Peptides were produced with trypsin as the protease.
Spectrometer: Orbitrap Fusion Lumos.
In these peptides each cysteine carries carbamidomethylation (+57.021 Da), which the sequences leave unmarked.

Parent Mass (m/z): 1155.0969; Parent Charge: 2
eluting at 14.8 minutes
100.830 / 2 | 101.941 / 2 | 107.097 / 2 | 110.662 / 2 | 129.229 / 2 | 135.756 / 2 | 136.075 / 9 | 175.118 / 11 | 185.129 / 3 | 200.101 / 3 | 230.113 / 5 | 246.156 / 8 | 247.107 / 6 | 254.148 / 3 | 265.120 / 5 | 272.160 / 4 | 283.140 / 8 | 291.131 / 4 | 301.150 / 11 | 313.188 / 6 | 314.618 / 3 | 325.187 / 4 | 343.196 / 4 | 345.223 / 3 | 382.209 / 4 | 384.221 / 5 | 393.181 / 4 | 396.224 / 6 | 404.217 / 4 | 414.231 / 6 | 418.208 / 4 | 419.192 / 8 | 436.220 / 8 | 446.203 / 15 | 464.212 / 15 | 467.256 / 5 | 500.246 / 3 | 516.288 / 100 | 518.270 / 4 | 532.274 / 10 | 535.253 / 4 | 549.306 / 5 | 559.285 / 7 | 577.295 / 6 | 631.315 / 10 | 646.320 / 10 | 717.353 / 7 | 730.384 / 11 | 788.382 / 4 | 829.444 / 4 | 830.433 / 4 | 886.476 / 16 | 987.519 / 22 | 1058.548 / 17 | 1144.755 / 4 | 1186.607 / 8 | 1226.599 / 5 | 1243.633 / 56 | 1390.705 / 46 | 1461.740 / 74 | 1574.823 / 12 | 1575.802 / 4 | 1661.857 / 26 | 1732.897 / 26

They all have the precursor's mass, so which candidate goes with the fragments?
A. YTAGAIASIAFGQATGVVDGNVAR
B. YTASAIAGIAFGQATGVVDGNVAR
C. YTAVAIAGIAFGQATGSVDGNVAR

Option A. A count of matched b and y ions gives 21 for A, 16 for B and 8 for C.

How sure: 0.99
Peak annotations: 175.118 is y1, 246.156 is y2, 345.223 is y3, 516.288 is y5, 631.315 is y6, 730.384 is y7, 829.444 is y8, 886.476 is y9, 987.519 is y10, 1058.548 is y11, 1186.607 is y12, 1243.633 is y13, 1390.705 is y14, 1461.740 is y15, 1574.823 is y16, 1661.857 is y17, 1732.897 is y18, 265.120 is b2, 393.181 is b4, 464.212 is b5, 577.295 is b6, 1226.599 is y13-NH3, 247.107 is b2-H2O, 446.203 is b5-H2O, 559.285 is b6-H2O, 717.353 is b8-H2O, 830.433 is b9-H2O, 436.220 is a5, 185.129 is internal AI, 200.101 is internal QA, 230.113 is internal TAG, 254.148 is internal IAS-H2O, 272.160 is internal IAS, 283.140 is internal QAT-H2O, 301.150 is internal QAT, 313.188 is internal AGAI, 343.196 is internal AIAS, 136.075 is imm(Y)